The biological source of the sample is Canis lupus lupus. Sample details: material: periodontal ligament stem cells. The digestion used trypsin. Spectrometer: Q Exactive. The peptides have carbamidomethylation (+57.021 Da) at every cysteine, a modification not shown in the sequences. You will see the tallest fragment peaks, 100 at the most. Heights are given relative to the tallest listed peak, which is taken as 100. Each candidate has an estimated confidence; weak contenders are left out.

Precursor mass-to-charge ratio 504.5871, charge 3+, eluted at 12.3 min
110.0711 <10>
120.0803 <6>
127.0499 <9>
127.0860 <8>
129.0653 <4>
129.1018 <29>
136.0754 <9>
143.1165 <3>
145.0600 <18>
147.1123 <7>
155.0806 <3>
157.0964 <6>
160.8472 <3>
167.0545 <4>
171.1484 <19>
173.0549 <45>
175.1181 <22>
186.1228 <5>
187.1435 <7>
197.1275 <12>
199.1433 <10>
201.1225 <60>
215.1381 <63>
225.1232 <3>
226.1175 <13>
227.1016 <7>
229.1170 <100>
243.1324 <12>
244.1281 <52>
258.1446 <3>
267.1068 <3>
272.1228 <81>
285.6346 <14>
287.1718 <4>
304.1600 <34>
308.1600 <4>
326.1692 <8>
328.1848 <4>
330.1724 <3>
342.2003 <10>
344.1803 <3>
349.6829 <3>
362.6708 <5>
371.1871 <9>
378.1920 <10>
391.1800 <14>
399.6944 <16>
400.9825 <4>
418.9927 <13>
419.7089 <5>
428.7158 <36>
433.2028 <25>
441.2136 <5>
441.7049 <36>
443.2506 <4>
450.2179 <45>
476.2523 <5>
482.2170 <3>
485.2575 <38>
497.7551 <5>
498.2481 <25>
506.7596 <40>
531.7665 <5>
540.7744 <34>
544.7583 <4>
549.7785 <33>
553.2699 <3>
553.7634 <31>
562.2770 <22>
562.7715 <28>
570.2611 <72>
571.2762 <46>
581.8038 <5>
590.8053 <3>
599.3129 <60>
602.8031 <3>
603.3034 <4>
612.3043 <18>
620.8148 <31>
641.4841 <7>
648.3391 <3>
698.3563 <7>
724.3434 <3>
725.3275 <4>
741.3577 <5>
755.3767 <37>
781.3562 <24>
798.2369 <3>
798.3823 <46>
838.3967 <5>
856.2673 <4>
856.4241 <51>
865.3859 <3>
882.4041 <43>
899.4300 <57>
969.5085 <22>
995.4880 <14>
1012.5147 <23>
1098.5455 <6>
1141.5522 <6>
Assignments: 175.12 -> y1+ +R; 304.16 -> y2+ +E; 433.20 -> y3+ +E; 570.26 -> y4+ +H; 285.63 -> y4++; 741.36 -> y5+ +K(carb); 798.38 -> y6+ +G; 399.69 -> y6++; 899.43 -> y7+ +T; 450.22 -> y7++; 1012.51 -> y8+ +I; 506.76 -> y8++; 1141.55 -> y9+ +E; 571.28 -> y9++; 620.81 -> y10++ +V; 173.05 -> b2+ +DG; 272.12 -> b3+ +V; 371.19 -> b4+ +V; 362.67 -> y5-NH3++; 781.36 -> y6-NH3+; 391.18 -> y6-NH3++; 882.40 -> y7-NH3+; 441.21 -> y7-H2O++; 441.70 -> y7-NH3++; 995.49 -> y8-NH3+; 497.76 -> y8-H2O++; 498.25 -> y8-NH3++; 562.28 -> y9-H2O++; 562.77 -> y9-NH3++; 612.30 -> y10-NH3++; 482.22 -> b5-H2O+; 531.77 -> b10-NH3++; 145.06 -> a2+; 244.13 -> a3+; 129.10 -> internal-GV-CO; 157.10 -> internal-GV; 171.15 -> internal-VV-CO; 187.14 -> internal-IT-CO; 197.13 -> internal-IT-H2O; 199.14 -> internal-VV; 201.12 -> internal-VE-CO; 215.14 -> internal-IT; 225.12 -> internal-EI-H2O; 229.12 -> internal-VE; 243.13 -> internal-EI; 267.11 -> internal-HE; 326.17 -> internal-EIT-H2O; 328.18 -> internal-VVE; 342.20 -> internal-VEI; 344.18 -> internal-EIT; 443.25 -> internal-VEIT; 110.07 -> immonium H
Proposed peptides:
* DGVVEITGK(carb)HEER (confidence 85%)
Molecular formula: C62H102N20O24; Mass error: +1.2 ppm; Intensity explained: 71%; Backbone bonds with an ion: 11 of 12; Precursor neutral mass: 1510.739 Da; Residues the ladder does not order: D1-G2